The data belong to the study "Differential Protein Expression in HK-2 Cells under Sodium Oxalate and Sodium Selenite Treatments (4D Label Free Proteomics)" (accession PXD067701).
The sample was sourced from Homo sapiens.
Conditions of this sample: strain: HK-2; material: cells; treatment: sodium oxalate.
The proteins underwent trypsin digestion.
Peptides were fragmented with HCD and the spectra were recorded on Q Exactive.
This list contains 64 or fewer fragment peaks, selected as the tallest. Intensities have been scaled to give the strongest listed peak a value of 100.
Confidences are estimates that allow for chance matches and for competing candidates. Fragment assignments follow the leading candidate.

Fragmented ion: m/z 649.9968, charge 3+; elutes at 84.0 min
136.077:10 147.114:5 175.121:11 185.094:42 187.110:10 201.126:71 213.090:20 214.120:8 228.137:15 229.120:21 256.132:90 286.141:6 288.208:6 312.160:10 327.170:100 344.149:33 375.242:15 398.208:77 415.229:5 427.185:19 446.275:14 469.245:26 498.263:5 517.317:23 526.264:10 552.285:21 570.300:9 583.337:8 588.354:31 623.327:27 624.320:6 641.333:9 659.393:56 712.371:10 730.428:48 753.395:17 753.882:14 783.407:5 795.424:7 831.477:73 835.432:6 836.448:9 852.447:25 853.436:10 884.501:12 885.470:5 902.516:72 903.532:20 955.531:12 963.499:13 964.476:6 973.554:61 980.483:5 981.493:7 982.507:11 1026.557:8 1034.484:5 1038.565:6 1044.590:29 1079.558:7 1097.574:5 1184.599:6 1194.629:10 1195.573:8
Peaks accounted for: 147.114 is y1, 201.126 is a2, 229.120 is b2, 344.149 is b3, 398.208 is y6 2+, 583.337 is y4, 795.424 is y6, 835.432 is y7-NH3, 852.447 is y7, 980.483 is y8, 1079.558 is y9
Sequence: DIDVPDVDVQGPDWHLK
Conf.: 99%
PTMs: none | Formula: C87H130N22O29 | Theoretical neutral mass: 1946.9374 Da | Matched intensity: 20% | Bond coverage: 8 of 16 | Source protein: Neuroblast differentiation-associated protein AHNAK (AHNAK, Q09666) | Neutral mass: 1946.969 Da | Peptide ends: one end was not made by the enzyme | Order not shown by the fragments: D1-I2, V4-D8, P12-D13, W14-L16